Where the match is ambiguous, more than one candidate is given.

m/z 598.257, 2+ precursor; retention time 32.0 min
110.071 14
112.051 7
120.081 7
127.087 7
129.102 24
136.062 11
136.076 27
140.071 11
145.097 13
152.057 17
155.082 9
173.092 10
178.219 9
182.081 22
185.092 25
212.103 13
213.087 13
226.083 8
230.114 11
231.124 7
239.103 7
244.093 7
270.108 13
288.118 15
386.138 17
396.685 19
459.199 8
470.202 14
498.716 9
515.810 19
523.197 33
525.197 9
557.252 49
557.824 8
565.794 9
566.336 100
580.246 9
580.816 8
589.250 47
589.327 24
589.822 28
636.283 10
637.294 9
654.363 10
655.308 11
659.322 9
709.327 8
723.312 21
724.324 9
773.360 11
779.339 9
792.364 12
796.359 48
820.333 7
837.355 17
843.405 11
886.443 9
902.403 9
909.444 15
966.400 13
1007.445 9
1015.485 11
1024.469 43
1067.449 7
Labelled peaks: 182.081: y1 +Y, 239.103: y2 +G, 386.138: y3 +M[Oxidation], 523.197: y4 +H, 636.283: y5 +L, 723.312: y6 +S, 837.355: y7 +N, 966.400: y8 +E, 1067.449: y9 +T, 230.114: b2 +QT, 459.199: y4-CH4SO, 773.360: y7-CH4SO, 820.333: y7-NH3, 902.403: y8-CH4SO, 212.103: b2-H2O, 213.087: b2-NH3, 655.308: b6-H2O, 792.364: b7-H2O, 396.685: b7-H2O(2+), 470.202: b8-H2O(2+), 498.716: b9-H2O(2+), 589.250: prec-H2O(2+), 110.071: imm. H, 136.076: imm. Y
Candidate: QTENSLHM[Oxidation]GY
Confidence: 0.99
Chemical formula: C49H74N14O19S
Intensity explained: 36%
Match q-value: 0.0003
Organism: Homo sapiens
Observed mass: 1194.499 Da
Likely also present: ATDISRQNEY, 2+, precursor 598.78. Ions: 173.092: b2, 288.118: b3, 709.327: y5, 796.359: y6, 886.443: b8, 909.444: y7, 1015.485: b9, 1024.469: y8

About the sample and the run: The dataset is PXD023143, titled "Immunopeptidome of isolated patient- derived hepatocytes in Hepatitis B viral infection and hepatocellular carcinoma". The biological material was derived from Homo sapiens. Conditions of this sample: extract: HLA-I bound peptides (immunoprecipitation). The spectra come from peptides that were not subjected to protease digestion. These are HCD spectra acquired on Orbitrap Fusion Lumos.